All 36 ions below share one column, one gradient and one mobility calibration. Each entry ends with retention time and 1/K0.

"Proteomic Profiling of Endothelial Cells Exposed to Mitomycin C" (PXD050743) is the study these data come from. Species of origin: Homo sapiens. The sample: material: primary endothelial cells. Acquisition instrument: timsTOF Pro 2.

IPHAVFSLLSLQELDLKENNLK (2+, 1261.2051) RT 56.4 min; 1/K0 = 1.447
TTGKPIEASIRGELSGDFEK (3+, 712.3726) RT 28.4 min; 1/K0 = 0.992
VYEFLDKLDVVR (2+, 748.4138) RT 46.6 min; 1/K0 = 1.046
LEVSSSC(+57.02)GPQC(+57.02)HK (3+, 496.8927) RT 8.7 min; 1/K0 = 0.739
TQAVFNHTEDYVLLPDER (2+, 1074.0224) RT 38.3 min; 1/K0 = 1.183
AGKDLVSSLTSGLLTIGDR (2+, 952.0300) RT 58.1 min; 1/K0 = 1.147
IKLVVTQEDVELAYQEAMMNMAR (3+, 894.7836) RT 59.2 min; 1/K0 = 1.114
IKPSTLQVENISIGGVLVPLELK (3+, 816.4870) RT 59.7 min; 1/K0 = 0.955
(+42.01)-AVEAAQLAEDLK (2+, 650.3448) RT 20.4 min; 1/K0 = 0.956
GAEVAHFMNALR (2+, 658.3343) RT 31.1 min; 1/K0 = 0.968
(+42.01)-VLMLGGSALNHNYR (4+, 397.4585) RT 29.5 min; 1/K0 = 0.743
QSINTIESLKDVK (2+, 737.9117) RT 23.5 min; 1/K0 = 1.038
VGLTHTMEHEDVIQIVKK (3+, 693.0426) RT 25.6 min; 1/K0 = 0.947
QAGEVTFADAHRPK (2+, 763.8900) RT 11.1 min; 1/K0 = 1.043
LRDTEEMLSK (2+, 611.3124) RT 12.2 min; 1/K0 = 0.928
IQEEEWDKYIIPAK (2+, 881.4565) RT 38.0 min; 1/K0 = 1.084
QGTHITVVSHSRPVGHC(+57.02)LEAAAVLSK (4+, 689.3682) RT 21.4 min; 1/K0 = 0.902
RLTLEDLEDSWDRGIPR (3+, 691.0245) RT 49.3 min; 1/K0 = 0.920
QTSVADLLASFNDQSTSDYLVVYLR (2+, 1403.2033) RT 62.3 min; 1/K0 = 1.365
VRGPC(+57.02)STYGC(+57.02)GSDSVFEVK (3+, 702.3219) RT 24.7 min; 1/K0 = 0.878
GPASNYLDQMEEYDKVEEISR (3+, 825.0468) RT 41.4 min; 1/K0 = 0.933
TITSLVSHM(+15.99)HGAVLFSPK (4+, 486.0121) RT 35.5 min; 1/K0 = 0.807
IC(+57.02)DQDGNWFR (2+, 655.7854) RT 26.0 min; 1/K0 = 0.926
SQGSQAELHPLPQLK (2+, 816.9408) RT 23.8 min; 1/K0 = 1.088
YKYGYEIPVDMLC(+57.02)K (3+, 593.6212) RT 42.3 min; 1/K0 = 0.804
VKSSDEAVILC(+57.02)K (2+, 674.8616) RT 14.9 min; 1/K0 = 0.986
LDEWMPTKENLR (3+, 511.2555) RT 26.7 min; 1/K0 = 0.783
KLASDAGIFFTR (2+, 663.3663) RT 32.2 min; 1/K0 = 0.954
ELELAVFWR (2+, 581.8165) RT 56.7 min; 1/K0 = 0.880
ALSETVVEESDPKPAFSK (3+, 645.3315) RT 24.6 min; 1/K0 = 0.876
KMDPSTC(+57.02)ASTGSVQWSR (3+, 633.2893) RT 17.1 min; 1/K0 = 0.877
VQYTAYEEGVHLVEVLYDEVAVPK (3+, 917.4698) RT 63.2 min; 1/K0 = 1.122
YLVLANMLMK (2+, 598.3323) RT 54.3 min; 1/K0 = 0.907
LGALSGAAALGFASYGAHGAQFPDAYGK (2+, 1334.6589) RT 50.8 min; 1/K0 = 1.481
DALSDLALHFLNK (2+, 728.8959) RT 58.5 min; 1/K0 = 1.036
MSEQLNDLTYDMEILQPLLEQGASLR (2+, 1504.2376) RT 62.9 min; 1/K0 = 1.421